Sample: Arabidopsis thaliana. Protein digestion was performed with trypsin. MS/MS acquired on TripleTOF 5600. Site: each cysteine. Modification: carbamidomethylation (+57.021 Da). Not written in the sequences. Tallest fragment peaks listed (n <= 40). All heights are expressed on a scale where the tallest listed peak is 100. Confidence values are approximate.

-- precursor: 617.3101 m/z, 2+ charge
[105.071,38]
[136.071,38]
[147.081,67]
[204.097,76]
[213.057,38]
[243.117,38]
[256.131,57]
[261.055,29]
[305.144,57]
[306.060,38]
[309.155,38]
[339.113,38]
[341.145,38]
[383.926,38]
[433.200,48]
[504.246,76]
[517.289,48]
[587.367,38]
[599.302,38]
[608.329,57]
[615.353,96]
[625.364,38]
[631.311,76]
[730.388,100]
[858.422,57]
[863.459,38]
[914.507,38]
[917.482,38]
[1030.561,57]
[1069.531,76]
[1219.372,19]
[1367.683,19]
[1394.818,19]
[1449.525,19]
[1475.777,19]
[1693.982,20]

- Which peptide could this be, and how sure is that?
    DPGTIFVAGATGQ, probability 0.99

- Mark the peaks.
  {"204.10": "y2", "305.14": "y3", "433.20": "y5", "504.25": "y6", "863.46": "y9", "631.31": "b6", "730.39": "b7", "858.42": "b9", "1069.53": "b12-H2O"}

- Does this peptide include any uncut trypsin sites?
  Missed sites: 0.

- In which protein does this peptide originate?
  Protein PLASTID TRANSCRIPTIONALLY ACTIVE 16, chloroplastic (PTAC16, Q9STF2), residues 90 to 102 (other genes whose proteins hold it: 1).